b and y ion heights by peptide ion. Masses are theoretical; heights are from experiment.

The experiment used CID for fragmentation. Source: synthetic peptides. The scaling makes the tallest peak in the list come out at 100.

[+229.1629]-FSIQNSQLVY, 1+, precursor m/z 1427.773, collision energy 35
464.271 / 9 b2; 577.355 / 16 b3; 705.413 / 25 b4; 819.456 / 25 b5; 906.488 / 22 b6; 1034.547 / 62 b7;
1147.631 / 88 b8; 1246.699 / 100 b9

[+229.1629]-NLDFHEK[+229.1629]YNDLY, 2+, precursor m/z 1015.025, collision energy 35
344.213 / 3 b1; 410.192 / 13 y3; 457.297 / 3 b2; 572.324 / 28 b3; 671.880 / 9 b7^2; 719.393 / 24 b4;
729.367 / 2 y9^2; 753.411 / 6 b8^2; 810.433 / 14 b9^2; 843.422 / 1 y11^2; 856.451 / 5 b5; 867.946 / 100 b10^2;
924.488 / 20 b11^2; 985.494 / 9 b6; 1044.556 / 8 y6; 1173.599 / 6 y7; 1310.658 / 6 y8; 1342.752 / 2 b7;
1457.726 / 19 y9; 1572.753 / 3 y10; 1685.837 / 2 y11

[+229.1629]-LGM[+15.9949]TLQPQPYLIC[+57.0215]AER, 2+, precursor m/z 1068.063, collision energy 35
535.229 / 4 y4; 648.359 / 9 b4; 761.443 / 13 b5; 889.501 / 30 b6; 1021.514 / 17 y8; 1114.613 / 9 b8;
1246.625 / 100 y10; 1374.683 / 17 y11; 1487.813 / 13 b11; 1588.815 / 9 y13

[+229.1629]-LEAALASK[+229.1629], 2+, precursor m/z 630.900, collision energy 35
343.254 / 41 b1; 359.737 / 13 y5^2; 376.276 / 58 y1; 459.777 / 6 y7^2; 463.308 / 71 y2; 472.297 / 92 b2;
534.345 / 98 y3; 543.334 / 63 b3; 614.371 / 100 b4; 647.429 / 66 y4; 718.466 / 57 y5; 727.455 / 70 b5;
789.503 / 77 y6; 798.492 / 39 b6; 885.524 / 28 b7; 918.546 / 68 y7

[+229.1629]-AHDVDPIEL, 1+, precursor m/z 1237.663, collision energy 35
438.266 / 3 b2; 553.293 / 19 b3; 652.362 / 10 b4; 767.389 / 100 b5; 864.441 / 2 b6; 937.463 / 6 y8;
977.525 / 12 b7; 1106.568 / 25 b8

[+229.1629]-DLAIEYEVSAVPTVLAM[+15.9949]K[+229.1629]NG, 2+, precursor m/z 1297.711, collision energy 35
458.281 / 7 b2; 529.318 / 18 b3; 547.340 / 3 y3; 642.402 / 20 b4; 694.376 / 2 y4; 765.413 / 4 y5;
766.439 / 3 y13^2; 771.445 / 36 b5; 878.497 / 5 y6; 934.508 / 23 b6; 977.565 / 2 y7; 1063.551 / 56 b7;
1069.074 / 1 y18^2; 1078.613 / 2 y8; 1162.619 / 66 b8; 1175.666 / 83 y9; 1203.174 / 9 b18^2; 1249.651 / 30 b9;
1260.195 / 11 b19^2; 1274.734 / 17 y10; 1320.688 / 16 b10; 1345.771 / 8 y11; 1419.757 / 100 b11; 1432.803 / 19 y12;
1531.872 / 8 y13; 1617.857 / 1 b13; 1660.914 / 5 y14; 1716.926 / 1 b14; 1823.977 / 5 y15; 1830.010 / 1 b15;
1953.020 / 3 y16

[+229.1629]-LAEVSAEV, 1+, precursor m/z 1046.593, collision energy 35
343.254 / 6 b1; 414.291 / 9 b2; 543.334 / 42 b3; 642.402 / 39 b4; 729.434 / 33 b5; 800.472 / 34 b6;
929.514 / 100 b7

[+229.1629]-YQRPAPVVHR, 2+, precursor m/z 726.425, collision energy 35
312.178 / 10 y2; 393.234 / 17 b1; 411.246 / 5 y3; 510.315 / 3 y4; 521.292 / 17 b2; 570.840 / 19 b8^2;
607.367 / 15 y5; 639.369 / 89 b9^2; 677.393 / 54 b3; 678.405 / 28 y6; 774.446 / 5 b4; 775.457 / 96 y7;
845.483 / 4 b5; 931.558 / 3 y8; 1041.604 / 10 b7; 1059.617 / 4 y9; 1140.673 / 36 b8; 1277.732 / 100 b9

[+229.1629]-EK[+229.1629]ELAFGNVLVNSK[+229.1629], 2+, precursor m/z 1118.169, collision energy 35
376.276 / 24 y1; 463.308 / 15 y2; 577.351 / 59 y3; 674.387 / 31 b8^2; 676.419 / 46 y4; 716.471 / 42 b2;
723.922 / 20 b9^2; 780.464 / 53 b10^2; 789.503 / 57 y5; 829.998 / 25 b11^2; 845.513 / 79 b3; 887.019 / 12 b12^2;
888.572 / 25 y6; 930.535 / 21 b13^2; 939.067 / 100 y13^2; 958.597 / 30 b4; 1002.615 / 6 y7; 1029.635 / 80 b5;
1059.636 / 51 y8; 1176.703 / 67 b6; 1206.704 / 30 y9; 1233.724 / 11 b7; 1277.741 / 18 y10; 1347.767 / 24 b8;
1390.826 / 15 y11; 1446.836 / 80 b9; 1519.868 / 8 y12; 1559.920 / 38 b10; 1658.988 / 34 b11; 1860.063 / 9 b13

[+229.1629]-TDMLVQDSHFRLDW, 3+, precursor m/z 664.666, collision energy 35
320.124 / 3 y2; 437.222 / 19 y6^2; 446.245 / 23 b2; 480.738 / 32 y7^2; 538.251 / 10 y8^2; 577.285 / 42 b3;
589.309 / 23 y4; 628.811 / 26 b9^2; 651.815 / 10 y10^2; 690.369 / 100 b4; 702.345 / 10 b10^2; 736.378 / 55 y5;
773.877 / 6 y12^2; 780.396 / 26 b11^2; 789.438 / 64 b5; 836.938 / 13 b12^2; 873.437 / 26 y6; 894.451 / 55 b13^2;
917.496 / 16 b6; 960.469 / 19 y7; 1032.523 / 29 b7; 1075.496 / 26 y8; 1119.555 / 16 b8; 1203.554 / 13 y9

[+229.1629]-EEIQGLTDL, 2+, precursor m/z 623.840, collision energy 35
247.129 / 9 y2; 348.177 / 46 y3; 461.261 / 2 y4; 488.255 / 3 b2; 518.282 / 12 y5; 601.339 / 24 b3;
646.341 / 14 y6; 729.398 / 23 b4; 759.425 / 1 y7; 786.419 / 13 b5; 899.504 / 100 b6; 1000.551 / 18 b7;
1115.578 / 10 b8